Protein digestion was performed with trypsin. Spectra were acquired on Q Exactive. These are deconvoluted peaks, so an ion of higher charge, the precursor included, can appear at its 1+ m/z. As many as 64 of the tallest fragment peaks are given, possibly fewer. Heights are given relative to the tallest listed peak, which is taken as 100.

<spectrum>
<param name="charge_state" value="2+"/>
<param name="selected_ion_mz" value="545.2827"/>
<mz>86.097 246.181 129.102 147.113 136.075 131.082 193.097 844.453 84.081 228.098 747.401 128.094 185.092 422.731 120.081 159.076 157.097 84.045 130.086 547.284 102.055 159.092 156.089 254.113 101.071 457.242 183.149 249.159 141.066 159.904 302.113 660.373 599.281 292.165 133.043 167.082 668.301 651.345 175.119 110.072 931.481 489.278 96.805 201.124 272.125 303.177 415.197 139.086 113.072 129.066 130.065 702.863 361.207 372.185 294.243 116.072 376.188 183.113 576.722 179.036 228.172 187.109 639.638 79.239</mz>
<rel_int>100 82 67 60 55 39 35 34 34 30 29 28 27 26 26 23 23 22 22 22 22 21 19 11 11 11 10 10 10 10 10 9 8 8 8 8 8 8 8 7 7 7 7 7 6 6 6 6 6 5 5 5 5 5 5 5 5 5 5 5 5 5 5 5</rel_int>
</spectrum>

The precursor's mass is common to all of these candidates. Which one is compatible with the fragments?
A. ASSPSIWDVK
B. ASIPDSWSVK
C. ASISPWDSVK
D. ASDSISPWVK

Answer: A, ASSPSIWDVK. b and y ions with a match: 10 for A, 4 for B, 4 for C and 4 for D.

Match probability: 0.99
Annotation:
84.081 → imm K-NH3
86.097 → imm L/I
129.102 → y1-H2O
130.086 → y1-NH3
131.082 → a2
141.066 → b2-H2O
147.113 → y1
157.097 → internal-SP-CO
159.076 → b2
159.092 → imm W
167.082 → internal-SP-H2O
183.113 → internal-SI-H2O
185.092 → internal-SP
201.124 → internal-SI
228.098 → b3-H2O
228.172 → y2-H2O
246.181 → y2
254.113 → internal-SSP-H2O
272.125 → internal-SSP
302.113 → internal-WD
361.207 → y3
415.197 → internal-IWD
422.731 → y7++
457.242 → y8-H2O++
547.284 → y4
599.281 → internal-PSIWD
660.373 → y5
747.401 → y6
844.453 → y7
931.481 → y8